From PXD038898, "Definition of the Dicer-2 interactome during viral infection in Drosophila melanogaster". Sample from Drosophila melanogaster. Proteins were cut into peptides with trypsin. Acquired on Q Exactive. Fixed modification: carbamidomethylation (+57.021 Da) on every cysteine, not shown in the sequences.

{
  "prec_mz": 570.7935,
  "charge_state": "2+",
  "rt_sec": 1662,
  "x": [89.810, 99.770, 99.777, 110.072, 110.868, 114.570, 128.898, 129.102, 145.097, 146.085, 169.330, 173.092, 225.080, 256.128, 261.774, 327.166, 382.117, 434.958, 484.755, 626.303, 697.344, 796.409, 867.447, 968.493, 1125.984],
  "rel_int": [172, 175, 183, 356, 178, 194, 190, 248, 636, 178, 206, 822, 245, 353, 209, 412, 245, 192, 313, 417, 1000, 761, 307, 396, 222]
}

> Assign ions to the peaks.
145.097: a2, 173.092: b2, 256.128: b3-18, 327.166: b4-18, 484.755: y8^2, 626.303: y4, 697.344: y5, 796.409: y6, 867.447: y7, 968.493: y8

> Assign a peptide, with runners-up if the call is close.
TATAVAYCKR
Reliability: 0.99
Next best: -